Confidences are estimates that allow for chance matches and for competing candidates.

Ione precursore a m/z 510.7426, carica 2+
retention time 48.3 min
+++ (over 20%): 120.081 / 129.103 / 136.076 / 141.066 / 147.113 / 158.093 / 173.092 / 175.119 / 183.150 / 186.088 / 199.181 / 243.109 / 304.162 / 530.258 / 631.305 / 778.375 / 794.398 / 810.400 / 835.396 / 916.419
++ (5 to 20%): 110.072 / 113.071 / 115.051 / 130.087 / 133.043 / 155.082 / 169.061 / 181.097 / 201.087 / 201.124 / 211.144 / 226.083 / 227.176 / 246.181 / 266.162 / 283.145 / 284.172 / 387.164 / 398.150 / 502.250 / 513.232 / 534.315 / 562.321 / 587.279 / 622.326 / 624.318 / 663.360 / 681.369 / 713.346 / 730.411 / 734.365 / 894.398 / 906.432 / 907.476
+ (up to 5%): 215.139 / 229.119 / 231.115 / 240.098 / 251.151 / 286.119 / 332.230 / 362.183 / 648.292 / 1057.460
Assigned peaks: 175.119 [y1], 304.162 [y2], 530.258 [y4], 631.305 [y5], 778.375 [y6], 835.396 [y7], 906.432 [y8], 186.088 [b2], 243.109 [b3], 513.232 [y4-NH3], 169.061 [b2-NH3], 226.083 [b3-NH3], 158.093 [a2], 120.081 [Imm-F]
Possible identities:
* NAGFTPQ[Deamidated]ER, probability 99%
Modified residues: deamidation on Q7
Monoisotopic mass: 1019.4672 Da
Precursor mass error: +3.4 ppm
Share of listed intensity explained: 47%
From protein: DNA repair nuclease/redox regulator APEX1 (APEX1, P27695)
Protein positions: 229-237
Species: Homo sapiens
Precursor neutral mass: 1019.471 Da
Residues the ladder does not order: P6-Q7

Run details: Source species: Homo sapiens. Sample details: strain: HEK293T; material: cells; method: Q Exactive, data-dependent MS/MS. The protease here was trypsin. The data were collected using HCD fragmentation.